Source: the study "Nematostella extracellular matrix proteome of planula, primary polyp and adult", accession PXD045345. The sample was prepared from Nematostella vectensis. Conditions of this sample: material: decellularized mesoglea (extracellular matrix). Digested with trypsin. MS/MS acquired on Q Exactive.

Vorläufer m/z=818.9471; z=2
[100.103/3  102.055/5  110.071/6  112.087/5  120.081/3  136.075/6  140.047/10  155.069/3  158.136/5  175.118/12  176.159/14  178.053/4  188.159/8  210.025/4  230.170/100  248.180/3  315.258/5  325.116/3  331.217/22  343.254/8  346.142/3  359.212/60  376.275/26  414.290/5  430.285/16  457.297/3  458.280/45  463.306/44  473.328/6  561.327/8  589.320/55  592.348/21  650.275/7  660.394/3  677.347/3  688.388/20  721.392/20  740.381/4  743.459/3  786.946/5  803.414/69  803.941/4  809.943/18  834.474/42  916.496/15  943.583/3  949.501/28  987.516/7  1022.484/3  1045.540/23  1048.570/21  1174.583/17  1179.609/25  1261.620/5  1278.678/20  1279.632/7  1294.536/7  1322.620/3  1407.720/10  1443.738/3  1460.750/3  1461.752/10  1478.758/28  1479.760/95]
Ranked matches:
* (tmt)-EVMVDLEESK(tmt): confident
PTMs: a TMT 6/10/11-plex tag on the N-terminus and a TMT 6/10/11-plex tag on K10; Theoretical neutral mass: 1635.8795 Da; Cleavages seen: 9 of 9; Protein: AMP deaminase (NEMVEDRAFT_v1g188407, A7SD62); Protein positions: 266-275; Species: Nematostella vectensis; Precursor neutral mass: 1635.880 Da
Fragment annotation: imm. E (102.055), intact tag (230.170), a1 (331.217), internal MVD (346.142), b1 (359.212), y1 (376.275), a2 (430.285), b2 (458.280), y2 (463.306), a3 (561.327), b3 (589.320), y3 (592.348), a4 (660.394), b4 (688.388), y4 (721.392), b5 (803.414), p-H2O^2+ (809.943), y5 (834.474), b6 (916.496), y6 (949.501), b7 (1045.540), y7 (1048.570), b8 (1174.583), y8 (1179.609), b9 (1261.620), y9 (1278.678)